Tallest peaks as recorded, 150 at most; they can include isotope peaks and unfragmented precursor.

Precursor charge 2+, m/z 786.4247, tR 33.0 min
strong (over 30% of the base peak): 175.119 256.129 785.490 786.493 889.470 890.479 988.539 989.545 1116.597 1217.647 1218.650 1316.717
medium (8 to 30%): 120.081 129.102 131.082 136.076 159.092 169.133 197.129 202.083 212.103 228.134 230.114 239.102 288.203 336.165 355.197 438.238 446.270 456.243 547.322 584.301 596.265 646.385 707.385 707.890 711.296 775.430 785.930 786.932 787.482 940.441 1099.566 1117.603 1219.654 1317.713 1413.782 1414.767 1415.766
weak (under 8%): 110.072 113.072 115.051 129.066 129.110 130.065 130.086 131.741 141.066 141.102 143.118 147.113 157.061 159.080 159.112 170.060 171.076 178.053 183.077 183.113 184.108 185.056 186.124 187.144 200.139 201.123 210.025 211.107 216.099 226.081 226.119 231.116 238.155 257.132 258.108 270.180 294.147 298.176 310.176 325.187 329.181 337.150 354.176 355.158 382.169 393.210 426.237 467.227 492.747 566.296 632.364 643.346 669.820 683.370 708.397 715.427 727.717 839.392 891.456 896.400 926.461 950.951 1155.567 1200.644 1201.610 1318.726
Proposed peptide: [Carbamidomethyl]-TPVTQVNEVTGTLR (confidence 80%) / none of these (confidence 20%)
Observed mass: 1570.835 Da
Fragment assignments:
- 131.082: a(1)
- 169.133: int(PV-CO)
- 175.119: y(1)
- 183.113: int(VT-H2O)
- 197.129: int(PV)
- 201.123: int(VT)
- 212.103: int(TQ-H2O)
- 228.134: a(2)
- 230.114: int(TQ)
- 231.116: int(TQ) isotope
- 256.129: b(2)
- 257.132: b(2) isotope
- 288.203: y(2)
- 298.176: int(PVT)
- 329.181: int(VTQ)
- 355.197: b(3)
- 426.237: int(PVTQ)
- 438.238: b(4)-H2O
- 446.270: y(4)
- 456.243: b(4)
- 547.322: y(5)
- 566.296: b(5)-H2O
- 584.301: b(5)
- 646.385: y(6)
- 683.370: b(6)
- 707.385: y(13)++
- 707.890: y(13)++ isotope
- 708.397: y(13)++ 2nd isotope
- 775.430: y(7)
- 889.470: y(8)
- 890.479: y(8) isotope
- 926.461: b(8)
- 988.539: y(9)
- 989.545: y(9) isotope
- 1099.566: y(10)-NH3
- 1116.597: y(10)
- 1117.603: y(10) isotope
- 1217.647: y(11)
- 1218.650: y(11) isotope
- 1219.654: y(11) 2nd isotope
- 1316.717: y(12)
- 1317.713: y(12) isotope
- 1318.726: y(12) 2nd isotope
- 1413.782: y(13)

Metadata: Organism: Homo sapiens. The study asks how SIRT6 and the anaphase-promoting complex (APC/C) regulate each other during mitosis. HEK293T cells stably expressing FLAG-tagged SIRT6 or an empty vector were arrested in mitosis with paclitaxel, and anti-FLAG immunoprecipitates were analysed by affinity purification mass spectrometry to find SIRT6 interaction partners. The sample: strain: HEK293T; material: cells; treatment: paclitaxel (mitotic arrest); time: mitosis; medium: DMEM with 10% fetal bovine serum; extract: anti-FLAG immunoprecipitation, in-gel digest. Digestion protease: trypsin. Mass spectrometer Q Exactive HF, fragmentation HCD.